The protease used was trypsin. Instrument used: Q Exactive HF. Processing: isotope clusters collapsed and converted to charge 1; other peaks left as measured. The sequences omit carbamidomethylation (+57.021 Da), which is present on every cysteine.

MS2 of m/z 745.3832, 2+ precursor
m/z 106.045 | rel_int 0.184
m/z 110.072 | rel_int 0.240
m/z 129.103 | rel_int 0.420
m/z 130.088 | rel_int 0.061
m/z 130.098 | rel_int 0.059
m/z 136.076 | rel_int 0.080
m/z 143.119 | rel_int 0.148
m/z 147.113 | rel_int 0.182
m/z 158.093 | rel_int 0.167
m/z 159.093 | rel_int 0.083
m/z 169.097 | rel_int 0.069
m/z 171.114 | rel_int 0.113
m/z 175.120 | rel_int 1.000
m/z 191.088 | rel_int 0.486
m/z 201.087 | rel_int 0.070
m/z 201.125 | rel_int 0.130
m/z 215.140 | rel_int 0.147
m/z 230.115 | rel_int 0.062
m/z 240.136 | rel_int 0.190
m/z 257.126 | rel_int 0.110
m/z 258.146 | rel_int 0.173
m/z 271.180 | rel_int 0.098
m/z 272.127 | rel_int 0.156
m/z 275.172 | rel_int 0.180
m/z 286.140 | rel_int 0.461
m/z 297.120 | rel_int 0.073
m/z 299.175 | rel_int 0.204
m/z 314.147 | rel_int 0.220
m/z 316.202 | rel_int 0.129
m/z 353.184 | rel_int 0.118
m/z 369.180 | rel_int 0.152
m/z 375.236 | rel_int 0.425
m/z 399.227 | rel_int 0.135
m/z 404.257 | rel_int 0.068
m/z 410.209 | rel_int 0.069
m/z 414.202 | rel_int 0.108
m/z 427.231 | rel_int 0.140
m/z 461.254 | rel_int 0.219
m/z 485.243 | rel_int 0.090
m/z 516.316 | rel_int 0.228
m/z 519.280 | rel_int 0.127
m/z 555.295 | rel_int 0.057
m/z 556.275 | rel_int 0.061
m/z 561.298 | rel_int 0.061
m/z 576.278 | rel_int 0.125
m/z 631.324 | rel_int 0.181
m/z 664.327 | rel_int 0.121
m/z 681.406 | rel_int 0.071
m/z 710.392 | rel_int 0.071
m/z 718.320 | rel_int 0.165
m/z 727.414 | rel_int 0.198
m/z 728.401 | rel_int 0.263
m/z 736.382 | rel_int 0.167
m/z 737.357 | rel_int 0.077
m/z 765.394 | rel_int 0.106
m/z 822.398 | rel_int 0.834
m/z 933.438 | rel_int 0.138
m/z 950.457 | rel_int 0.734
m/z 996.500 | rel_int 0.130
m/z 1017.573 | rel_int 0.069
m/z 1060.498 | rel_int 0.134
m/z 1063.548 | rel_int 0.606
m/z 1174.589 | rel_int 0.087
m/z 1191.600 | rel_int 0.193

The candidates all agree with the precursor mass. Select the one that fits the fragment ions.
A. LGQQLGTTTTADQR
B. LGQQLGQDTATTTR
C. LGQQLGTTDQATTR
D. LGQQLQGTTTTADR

Final answer: D, LGQQLQGTTTTADR.

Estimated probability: 99%
Interpreted peaks:
a2	143.119
y1-NH3	158.093
b2	171.114
y1	175.120
a3	271.180
b3	299.175
int. GQQ	314.147
b4-NH3	410.209
b4	427.231
y6	664.327
p-H2O^2	736.382
y8	822.398
y9-NH3	933.438
y9	950.457
y10	1063.548
y11	1191.600